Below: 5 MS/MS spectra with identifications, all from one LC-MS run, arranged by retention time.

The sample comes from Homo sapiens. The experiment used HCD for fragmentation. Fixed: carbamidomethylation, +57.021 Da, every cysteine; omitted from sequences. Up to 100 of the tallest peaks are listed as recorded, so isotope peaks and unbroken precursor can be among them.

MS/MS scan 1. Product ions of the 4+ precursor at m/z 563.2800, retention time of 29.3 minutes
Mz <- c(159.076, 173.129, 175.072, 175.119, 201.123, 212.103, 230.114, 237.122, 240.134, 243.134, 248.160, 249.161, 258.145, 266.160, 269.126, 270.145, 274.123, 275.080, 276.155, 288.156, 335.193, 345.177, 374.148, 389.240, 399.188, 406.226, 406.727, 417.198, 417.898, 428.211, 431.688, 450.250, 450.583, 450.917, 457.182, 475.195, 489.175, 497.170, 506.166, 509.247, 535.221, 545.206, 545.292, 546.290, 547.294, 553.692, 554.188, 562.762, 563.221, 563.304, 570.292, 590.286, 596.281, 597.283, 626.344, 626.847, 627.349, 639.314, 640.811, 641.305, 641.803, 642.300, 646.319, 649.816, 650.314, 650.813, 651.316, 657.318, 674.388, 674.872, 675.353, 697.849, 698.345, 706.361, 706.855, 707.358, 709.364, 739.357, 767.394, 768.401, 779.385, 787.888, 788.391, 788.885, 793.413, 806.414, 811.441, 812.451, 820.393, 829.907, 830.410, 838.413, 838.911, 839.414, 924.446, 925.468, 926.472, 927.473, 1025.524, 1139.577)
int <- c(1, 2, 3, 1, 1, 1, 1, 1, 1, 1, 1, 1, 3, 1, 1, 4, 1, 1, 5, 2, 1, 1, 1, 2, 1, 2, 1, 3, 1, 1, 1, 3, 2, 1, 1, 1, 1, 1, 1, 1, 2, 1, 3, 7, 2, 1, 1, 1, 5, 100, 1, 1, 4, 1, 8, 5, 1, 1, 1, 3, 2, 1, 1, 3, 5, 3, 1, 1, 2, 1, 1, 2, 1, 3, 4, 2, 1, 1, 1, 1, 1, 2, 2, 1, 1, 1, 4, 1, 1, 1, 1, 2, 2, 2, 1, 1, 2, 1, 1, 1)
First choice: SSLGTQTYICNVNHKPSNTK as its M+1 isotope
Probability correct: 90%
Matched intensity: 27%
Observed mass: 2249.091 Da (M+1 peak)
Annotation: 546.290: y5, 650.314: y11^2 iso1, 270.145: b3-H2O, 811.441: y7, 175.072: b2, 641.305: y11-NH3^2, 706.361: y12^2, 649.816: y11^2, 258.145: internal-SLG, 650.813: y11^2 iso2, 406.226: y7^2, 641.803: y11-NH3^2 iso1, 547.294: y5 iso1, 674.388: y6, 787.888: y13^2, 788.391: y13^2 iso1, 697.849: y12-NH3^2, 288.156: b3, 838.413: y14^2, 838.911: y14^2 iso1, 839.414: y14^2 iso2, 657.318: b7-H2O, 240.134: internal-SLG-H2O, 698.345: y12-NH3^2 iso1, 812.451: y7 iso1, 406.727: y7^2 iso1, 374.148: internal-CNV, 830.410: y14-NH3^2 iso1, 779.385: y13-NH3^2, 642.300: y11-NH3^2 iso2, 829.907: y14-NH3^2, 248.160: y2, 820.393: b8-H2O, 651.316: y11^2 iso3, 428.211: b5-H2O, 345.177: b4, 640.811: y11-H2O^2

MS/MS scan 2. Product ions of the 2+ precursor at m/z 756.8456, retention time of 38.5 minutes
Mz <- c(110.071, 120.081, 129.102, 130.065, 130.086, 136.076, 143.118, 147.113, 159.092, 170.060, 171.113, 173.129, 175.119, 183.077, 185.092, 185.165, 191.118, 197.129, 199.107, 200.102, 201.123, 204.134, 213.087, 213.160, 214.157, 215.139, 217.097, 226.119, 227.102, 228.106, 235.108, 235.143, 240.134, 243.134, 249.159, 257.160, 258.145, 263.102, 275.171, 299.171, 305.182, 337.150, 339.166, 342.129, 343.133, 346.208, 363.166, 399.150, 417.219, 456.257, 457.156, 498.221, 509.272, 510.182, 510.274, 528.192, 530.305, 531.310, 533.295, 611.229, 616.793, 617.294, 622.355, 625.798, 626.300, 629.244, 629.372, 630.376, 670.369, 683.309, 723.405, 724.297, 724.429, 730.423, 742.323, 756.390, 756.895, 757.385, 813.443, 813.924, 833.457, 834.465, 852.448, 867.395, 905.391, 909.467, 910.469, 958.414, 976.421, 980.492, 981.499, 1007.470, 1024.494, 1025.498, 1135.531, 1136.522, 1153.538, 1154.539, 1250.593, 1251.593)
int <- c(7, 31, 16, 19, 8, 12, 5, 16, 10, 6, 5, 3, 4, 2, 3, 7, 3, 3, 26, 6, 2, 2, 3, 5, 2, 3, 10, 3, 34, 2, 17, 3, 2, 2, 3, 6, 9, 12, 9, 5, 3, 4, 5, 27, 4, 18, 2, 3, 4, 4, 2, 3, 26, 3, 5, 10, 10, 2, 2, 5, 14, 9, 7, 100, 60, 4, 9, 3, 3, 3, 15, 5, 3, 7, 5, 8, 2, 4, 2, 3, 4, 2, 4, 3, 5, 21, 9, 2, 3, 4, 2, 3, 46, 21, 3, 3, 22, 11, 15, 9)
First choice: FDPEDGETIYAQK
Probability correct: 99%
Matched intensity: 74%
Observed mass: 1511.677 Da
Annotation: 625.798: y11^2, 626.300: y11^2 iso1, 1024.494: y9, 227.102: internal-PE, 120.081: imm. F, 342.129: internal-DPE, 509.272: y4, 199.107: internal-PE-CO, 1153.538: y10, 909.467: y8, 1025.498: y9 iso1, 346.208: y3, 235.108: a2, 147.113: y1, 129.102: y1-H2O, 1250.593: y11, 723.405: y6, 616.793: y11-H2O^2, 136.076: imm. Y, 263.102: b2, 1154.539: y10 iso1, 528.192: internal-PEDGE, 275.171: y2, 1251.593: y11 iso1, 617.294: y11-H2O^2 iso1, 258.145: y2-NH3, 910.469: y8 iso1, 130.086: y1-NH3, 622.355: y5, 200.102: internal-AQ, 257.160: y2-H2O, 510.274: y4 iso1, 629.244: internal-PEDGET, 852.448: y7, 343.133: internal-DPE iso1, 1135.531: y10-H2O, 215.139: internal-TI, 1007.470: y9-NH3, 185.092: internal-DP-CO, 213.087: internal-DP, 399.150: internal-PEDG, 683.309: y12^2, 197.129: internal-TI-H2O, 228.106: internal-PE iso1, 457.156: internal-DPED, 363.166: internal-YAQ

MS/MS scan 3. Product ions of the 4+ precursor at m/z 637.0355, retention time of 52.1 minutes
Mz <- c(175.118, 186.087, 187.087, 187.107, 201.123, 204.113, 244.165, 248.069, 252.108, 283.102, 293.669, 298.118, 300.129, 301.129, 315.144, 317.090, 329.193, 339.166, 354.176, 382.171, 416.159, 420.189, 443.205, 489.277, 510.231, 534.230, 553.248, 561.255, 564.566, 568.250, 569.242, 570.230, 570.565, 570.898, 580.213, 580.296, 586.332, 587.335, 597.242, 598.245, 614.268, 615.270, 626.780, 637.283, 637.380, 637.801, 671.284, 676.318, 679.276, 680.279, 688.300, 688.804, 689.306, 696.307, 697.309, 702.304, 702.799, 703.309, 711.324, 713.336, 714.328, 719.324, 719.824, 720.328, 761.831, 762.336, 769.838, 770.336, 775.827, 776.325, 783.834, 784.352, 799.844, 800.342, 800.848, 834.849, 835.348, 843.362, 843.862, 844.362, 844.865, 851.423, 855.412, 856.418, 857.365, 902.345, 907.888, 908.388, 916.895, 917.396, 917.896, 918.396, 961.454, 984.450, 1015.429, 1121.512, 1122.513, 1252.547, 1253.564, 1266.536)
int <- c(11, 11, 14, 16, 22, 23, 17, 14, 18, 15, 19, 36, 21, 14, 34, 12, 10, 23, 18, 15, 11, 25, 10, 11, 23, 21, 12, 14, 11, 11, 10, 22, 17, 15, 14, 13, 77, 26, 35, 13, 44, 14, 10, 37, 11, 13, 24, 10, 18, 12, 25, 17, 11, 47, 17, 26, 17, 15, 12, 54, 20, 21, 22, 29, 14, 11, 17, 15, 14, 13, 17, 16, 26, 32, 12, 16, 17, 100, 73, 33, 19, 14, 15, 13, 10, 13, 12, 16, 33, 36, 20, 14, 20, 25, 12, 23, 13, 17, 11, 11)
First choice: WQQGNVFSCSVMHEALHNHYT
Probability correct: 99%
Matched intensity: 55%
Observed mass: 2544.113 Da
Annotation: 843.362: y14^2, 843.862: y14^2 iso1, 713.336: b6, 696.307: b6-NH3, 614.268: b5, 917.396: y15^2 iso1, 298.118: b2-NH3, 597.242: b5-NH3, 315.144: b2, 844.362: y14^2 iso2, 916.895: y15^2, 800.342: y13^2 iso1, 720.328: y12^2 iso1, 799.844: y13^2, 984.450: y8, 420.189: y3, 671.284: y5, 1121.512: y9, 719.824: y12^2, 534.230: y4, 300.129: internal-QGN, 917.896: y15^2 iso2, 844.865: y14^2 iso3, 252.108: internal-HN, 697.309: b6-NH3 iso1, 1252.547: y10, 835.348: y14-NH3^2 iso1, 187.107: internal-SV, 834.849: y14-NH3^2, 908.388: y15-NH3^2, 855.412: y7, 615.270: b5 iso1, 301.129: internal-HY, 561.255: y9^2, 918.396: y15^2 iso3, 248.069: internal-SC, 598.245: b5-NH3 iso1, 1122.513: y9 iso1, 856.418: y7 iso1, 800.848: y13^2 iso2, 711.324: y12-NH3^2, 907.888: y15-H2O^2, 186.087: internal-QG, 626.780: y10^2, 443.205: b3, 676.318: y11^2

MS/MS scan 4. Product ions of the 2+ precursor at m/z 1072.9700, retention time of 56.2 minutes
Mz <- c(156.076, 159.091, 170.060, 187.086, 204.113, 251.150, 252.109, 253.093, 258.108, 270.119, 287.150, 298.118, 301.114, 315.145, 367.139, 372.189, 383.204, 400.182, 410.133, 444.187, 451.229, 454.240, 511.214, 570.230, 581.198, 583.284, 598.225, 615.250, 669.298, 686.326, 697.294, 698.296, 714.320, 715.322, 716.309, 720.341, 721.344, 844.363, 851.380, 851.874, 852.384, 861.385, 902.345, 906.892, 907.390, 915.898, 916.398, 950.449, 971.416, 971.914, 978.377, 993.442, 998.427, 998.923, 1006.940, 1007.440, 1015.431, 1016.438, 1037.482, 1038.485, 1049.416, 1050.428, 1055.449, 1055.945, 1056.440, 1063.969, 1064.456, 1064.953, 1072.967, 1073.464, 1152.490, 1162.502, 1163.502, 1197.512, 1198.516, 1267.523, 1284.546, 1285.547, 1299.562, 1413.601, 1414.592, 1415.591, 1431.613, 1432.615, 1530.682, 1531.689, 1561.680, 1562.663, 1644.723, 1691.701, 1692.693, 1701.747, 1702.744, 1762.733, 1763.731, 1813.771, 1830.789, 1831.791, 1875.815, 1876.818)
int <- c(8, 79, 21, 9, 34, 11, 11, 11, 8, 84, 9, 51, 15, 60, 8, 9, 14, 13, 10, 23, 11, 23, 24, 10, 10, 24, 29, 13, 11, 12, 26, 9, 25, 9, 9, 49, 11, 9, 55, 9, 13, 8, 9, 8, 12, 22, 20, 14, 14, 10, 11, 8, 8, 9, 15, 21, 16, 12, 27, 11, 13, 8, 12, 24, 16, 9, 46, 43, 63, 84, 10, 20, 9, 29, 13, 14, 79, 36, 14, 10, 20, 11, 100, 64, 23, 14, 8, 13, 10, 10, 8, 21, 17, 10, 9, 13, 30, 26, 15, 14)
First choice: WQQ[+0.9840]GNVFSCSVMHEALHN
Probability correct: 99%
Matched intensity: 83%
Observed mass: 2143.925 Da
Annotation: 1431.613: y12, 270.119: y2, 1073.464: precursor^2 iso1, 159.091: imm. W, 1284.546: y11, 1432.615: y12 iso1, 1072.967: precursor^2, 315.145: b2, 851.380: y7, 298.118: b2-NH3, 720.341: y6, 1064.456: precursor-NH3^2, 1064.953: precursor-NH3^2 iso1, 1285.547: y11 iso1, 1830.789: y16, 1197.512: y10, 598.225: b5-NH3, 1037.482: y9, 1831.791: y16 iso1, 697.294: b6-NH3, 714.320: b6, 583.284: y5, 444.187: b3, 454.240: y4, 1530.682: y13, 915.898: y16^2, 1701.747: y15, 1007.440: b17^2 iso1, 916.398: y16^2 iso1, 1414.592: y12-NH3, 1702.744: y15 iso1, 1006.940: b17^2, 1875.815: b16, 301.114: internal-Q[+0.9840]GN, 1267.523: y11-NH3, 383.204: y3, 1876.818: b16 iso1, 971.416: y17-NH3^2, 1531.689: y13 iso1, 950.449: y8, 1813.771: y16-NH3, 400.182: internal-Q[+0.9840]GNV, 852.384: y7 iso1, 1562.663: b13, 615.250: b5, 1198.516: y10 iso1, 907.390: y16-NH3^2, 686.326: a6, 1415.591: y12-NH3 iso1, 253.093: y2-NH3, 1038.485: y9 iso1, 721.344: y6 iso1, 251.150: internal-LH, 252.109: y2-H2O, 451.229: internal-HEAL, 1762.733: b15, 1413.601: y12-H2O, 971.914: y17-NH3^2 iso1, 1691.701: b14, 1644.723: y14, 287.150: a2, 998.923: b17-NH3^2 iso1, 844.363: b7-NH3, 698.296: b6-NH3 iso1, 716.309: y12^2, 1063.969: precursor-H2O^2, 1763.731: b15 iso1, 715.322: b6 iso1, 258.108: internal-QQ[+0.9840], 906.892: y16-H2O^2, 1692.693: b14 iso1, 998.427: b17-NH3^2, 861.385: b7

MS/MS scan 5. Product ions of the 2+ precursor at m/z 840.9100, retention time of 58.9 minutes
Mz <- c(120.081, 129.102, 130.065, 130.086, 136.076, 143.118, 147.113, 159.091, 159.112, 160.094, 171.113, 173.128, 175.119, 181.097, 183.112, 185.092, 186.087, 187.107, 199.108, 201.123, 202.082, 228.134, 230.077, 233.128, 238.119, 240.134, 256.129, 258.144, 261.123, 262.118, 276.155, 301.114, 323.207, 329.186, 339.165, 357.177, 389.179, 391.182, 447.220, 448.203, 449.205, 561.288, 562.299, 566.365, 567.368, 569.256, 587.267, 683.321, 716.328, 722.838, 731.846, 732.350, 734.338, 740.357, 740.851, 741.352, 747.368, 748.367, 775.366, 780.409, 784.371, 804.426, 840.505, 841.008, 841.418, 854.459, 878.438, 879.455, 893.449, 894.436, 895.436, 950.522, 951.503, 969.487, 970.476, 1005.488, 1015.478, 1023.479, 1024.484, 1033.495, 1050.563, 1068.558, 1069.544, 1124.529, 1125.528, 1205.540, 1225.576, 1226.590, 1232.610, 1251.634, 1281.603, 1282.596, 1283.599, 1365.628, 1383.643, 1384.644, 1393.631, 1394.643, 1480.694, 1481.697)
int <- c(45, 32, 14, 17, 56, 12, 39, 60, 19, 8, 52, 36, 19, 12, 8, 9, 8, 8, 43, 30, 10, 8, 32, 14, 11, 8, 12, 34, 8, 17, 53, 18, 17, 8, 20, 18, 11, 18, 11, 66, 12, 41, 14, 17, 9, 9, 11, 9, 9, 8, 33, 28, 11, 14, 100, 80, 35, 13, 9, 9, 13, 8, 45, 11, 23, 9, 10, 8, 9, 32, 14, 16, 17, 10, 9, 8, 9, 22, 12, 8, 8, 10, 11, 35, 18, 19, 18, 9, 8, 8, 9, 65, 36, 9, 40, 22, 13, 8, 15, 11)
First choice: LSPTGTTEFWLGN[+0.9840]EK
Probability correct: 99%
Matched intensity: 66%
Observed mass: 1679.805 Da
Annotation: 740.851: y13^2, 741.352: y13^2 iso1, 448.203: y4, 1282.596: y11, 159.091: imm. W, 276.155: y2, 171.113: internal-LG, 120.081: imm. F, 199.108: internal-PT, 561.288: y5, 1383.643: y12, 147.113: y1, 173.128: a2, 1283.599: y11 iso1, 1124.529: y9, 747.368: y6, 258.144: y2-H2O, 731.846: y13-H2O^2, 894.436: y7, 129.102: y1-H2O, 201.123: b2, 732.350: y13-H2O^2 iso1, 1384.644: y12 iso1, 1023.479: y8, 1125.528: y9 iso1, 1225.576: y10, 391.182: y3, 357.177: internal-PTGT, 130.086: y1-NH3, 1480.694: y13, 895.436: y7 iso1, 784.371: y14^2, 748.367: y6 iso1, 449.205: y4 iso1, 256.129: internal-PTG, 1024.484: y8 iso1, 181.097: internal-PT-H2O, 143.118: internal-LG-CO, 587.267: internal-PTGTTE, 1481.697: y13 iso1, 238.119: internal-PTG-H2O, 683.321: y12-H2O^2, 1365.628: y12-H2O, 185.092: internal-SP, 1226.590: y10 iso1, 775.366: y14-H2O^2, 183.112: b2-H2O, 160.094: imm. W iso1